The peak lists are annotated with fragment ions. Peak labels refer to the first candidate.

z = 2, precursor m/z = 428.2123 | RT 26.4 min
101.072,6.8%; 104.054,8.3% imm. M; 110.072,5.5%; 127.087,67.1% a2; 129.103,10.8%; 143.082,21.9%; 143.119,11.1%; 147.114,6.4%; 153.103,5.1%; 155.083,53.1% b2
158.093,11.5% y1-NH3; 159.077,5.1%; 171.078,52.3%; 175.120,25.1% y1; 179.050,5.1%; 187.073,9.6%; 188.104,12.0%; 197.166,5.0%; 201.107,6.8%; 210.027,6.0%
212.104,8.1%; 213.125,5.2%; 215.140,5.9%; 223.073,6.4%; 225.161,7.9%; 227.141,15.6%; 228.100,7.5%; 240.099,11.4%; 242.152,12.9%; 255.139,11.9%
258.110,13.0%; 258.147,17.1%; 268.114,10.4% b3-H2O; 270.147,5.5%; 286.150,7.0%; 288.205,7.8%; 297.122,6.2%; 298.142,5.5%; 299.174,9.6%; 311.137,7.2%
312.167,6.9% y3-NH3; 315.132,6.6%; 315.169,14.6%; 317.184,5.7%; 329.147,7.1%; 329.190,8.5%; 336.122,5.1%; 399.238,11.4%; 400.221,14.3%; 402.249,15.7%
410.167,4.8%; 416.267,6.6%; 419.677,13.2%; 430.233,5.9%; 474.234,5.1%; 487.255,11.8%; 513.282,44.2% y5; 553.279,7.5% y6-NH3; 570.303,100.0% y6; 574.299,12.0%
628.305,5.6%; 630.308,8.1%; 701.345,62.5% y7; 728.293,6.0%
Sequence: GPMGPSGPR (99%)
Mods: none
Mass error: +3.7 ppm
Matched intensity: 44%
Cleavages seen: 4 of 8
Protein: Collagen alpha-1(I) chain (COL1A1, P02452)
Protein positions: 179-187
Species: Homo sapiens
Precursor neutral mass: 854.410 Da
Residues the ladder does not order: G1-P2, P5-P8

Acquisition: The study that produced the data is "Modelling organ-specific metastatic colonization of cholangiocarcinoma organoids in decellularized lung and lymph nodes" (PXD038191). Organism of origin: Homo sapiens. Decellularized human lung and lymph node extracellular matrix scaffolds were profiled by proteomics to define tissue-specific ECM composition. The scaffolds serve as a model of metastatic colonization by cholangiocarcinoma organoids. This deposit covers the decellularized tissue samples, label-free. Conditions of this sample: material: decellularized lung tissue. Digestion was done with trypsin. Data were collected with HCD fragmentation on Orbitrap Fusion Lumos.